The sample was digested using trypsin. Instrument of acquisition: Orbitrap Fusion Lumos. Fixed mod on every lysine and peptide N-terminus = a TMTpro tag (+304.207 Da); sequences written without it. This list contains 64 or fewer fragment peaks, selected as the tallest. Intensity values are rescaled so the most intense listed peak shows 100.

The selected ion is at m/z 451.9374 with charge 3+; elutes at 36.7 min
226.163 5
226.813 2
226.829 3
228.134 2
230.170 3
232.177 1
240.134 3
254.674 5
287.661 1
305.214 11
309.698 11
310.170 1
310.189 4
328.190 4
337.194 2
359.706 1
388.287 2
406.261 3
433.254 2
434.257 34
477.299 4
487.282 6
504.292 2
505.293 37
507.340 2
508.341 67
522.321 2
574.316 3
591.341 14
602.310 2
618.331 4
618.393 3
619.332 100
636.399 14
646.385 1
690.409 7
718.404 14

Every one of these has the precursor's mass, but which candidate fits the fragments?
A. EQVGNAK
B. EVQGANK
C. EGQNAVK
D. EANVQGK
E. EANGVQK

Answer: D

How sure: very strong
Peak identities: {"619.332": "b3", "508.341": "y2", "505.293": "b2", "434.257": "b1", "591.341": "a3", "636.399": "y3", "718.404": "b4", "305.214": "cleaved tag", "690.409": "a4", "487.282": "b2-H2O", "254.674": "y2^2", "226.163": "y1^2", "310.189": "y3-NH3^2", "477.299": "a2", "406.261": "a1", "618.393": "y3-H2O", "602.310": "b3-NH3", "228.134": "int(VQ)"}